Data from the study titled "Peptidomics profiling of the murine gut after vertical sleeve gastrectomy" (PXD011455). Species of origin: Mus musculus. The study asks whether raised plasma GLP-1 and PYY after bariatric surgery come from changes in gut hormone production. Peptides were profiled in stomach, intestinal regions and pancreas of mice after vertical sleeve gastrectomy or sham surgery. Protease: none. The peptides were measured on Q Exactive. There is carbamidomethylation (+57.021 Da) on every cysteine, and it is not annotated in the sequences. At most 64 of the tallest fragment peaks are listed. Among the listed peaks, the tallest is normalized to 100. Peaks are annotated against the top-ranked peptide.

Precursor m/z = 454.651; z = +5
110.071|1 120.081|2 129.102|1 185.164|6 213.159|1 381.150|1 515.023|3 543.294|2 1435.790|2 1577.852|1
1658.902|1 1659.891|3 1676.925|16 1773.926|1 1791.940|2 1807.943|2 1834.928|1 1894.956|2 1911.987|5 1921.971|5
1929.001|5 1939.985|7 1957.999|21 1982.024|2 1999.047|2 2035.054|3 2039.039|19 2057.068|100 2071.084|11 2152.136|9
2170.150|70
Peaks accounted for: imm H (110.071); imm F (120.081); a2 (185.164); b2 (213.159); GAHD internal (381.150); ERTR internal (543.294); y13-H2O (1658.902); y13-NH3 (1659.891); y13 (1676.925); y14-H2O (1773.926); y14 (1791.940); y15-NH3 (1911.987); y15 (1929.001); y16-H2O (1982.024); y17-H2O (2039.039); y17 (2057.068); b18 (2152.136); y18 (2170.150)
Possible peptides:
  VLGAHDLRRQERTRQTFSV, fairly high
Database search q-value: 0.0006 | Residues whose order the peaks leave open: G3-A4, L7-S18